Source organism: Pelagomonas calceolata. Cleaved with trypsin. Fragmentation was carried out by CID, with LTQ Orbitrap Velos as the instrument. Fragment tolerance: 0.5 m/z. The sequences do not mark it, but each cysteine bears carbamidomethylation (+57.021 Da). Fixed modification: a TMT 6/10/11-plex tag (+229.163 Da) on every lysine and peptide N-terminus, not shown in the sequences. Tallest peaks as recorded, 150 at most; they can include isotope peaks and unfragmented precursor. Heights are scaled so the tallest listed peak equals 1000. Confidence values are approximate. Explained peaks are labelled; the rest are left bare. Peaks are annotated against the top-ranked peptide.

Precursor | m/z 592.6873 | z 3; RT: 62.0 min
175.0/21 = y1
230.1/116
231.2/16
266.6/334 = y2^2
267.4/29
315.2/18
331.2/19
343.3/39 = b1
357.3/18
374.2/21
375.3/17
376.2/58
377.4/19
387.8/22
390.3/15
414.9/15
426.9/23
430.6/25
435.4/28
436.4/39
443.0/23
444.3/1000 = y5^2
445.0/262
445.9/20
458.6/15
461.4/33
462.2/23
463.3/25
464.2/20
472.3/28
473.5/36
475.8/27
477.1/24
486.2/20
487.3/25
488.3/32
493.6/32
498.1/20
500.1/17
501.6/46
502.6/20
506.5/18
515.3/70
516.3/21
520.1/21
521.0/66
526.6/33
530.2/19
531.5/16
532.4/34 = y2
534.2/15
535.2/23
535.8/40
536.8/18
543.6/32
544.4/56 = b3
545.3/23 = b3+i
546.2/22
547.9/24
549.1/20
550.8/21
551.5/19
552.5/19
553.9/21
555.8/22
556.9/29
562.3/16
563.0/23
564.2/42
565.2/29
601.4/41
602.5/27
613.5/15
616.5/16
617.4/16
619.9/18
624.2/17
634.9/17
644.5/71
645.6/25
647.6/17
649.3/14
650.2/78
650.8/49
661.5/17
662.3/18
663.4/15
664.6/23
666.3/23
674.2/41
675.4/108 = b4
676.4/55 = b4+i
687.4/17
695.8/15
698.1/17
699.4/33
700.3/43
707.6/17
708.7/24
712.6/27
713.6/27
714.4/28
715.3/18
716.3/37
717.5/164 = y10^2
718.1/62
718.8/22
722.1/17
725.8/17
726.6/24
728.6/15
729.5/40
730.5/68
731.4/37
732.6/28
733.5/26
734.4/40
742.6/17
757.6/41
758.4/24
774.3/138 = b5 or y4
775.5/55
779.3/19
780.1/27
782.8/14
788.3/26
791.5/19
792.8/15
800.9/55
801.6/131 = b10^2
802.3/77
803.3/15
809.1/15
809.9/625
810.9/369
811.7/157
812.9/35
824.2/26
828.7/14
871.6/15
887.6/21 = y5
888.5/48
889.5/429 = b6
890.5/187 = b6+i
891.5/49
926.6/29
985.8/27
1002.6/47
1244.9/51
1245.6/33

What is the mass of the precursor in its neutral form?
1775.040 Da, which is the difference m/z − 1.00728 multiplied by 3.

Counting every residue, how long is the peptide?
Peptide length = 11 residues.

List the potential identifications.
LSNMVDLLEKR, probability 99%

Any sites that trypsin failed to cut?
1 missed: after K10.

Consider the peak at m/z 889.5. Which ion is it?
m/z 889.5 is identified as b6, representing the first 6 residues (LSNMVD), charge 1+.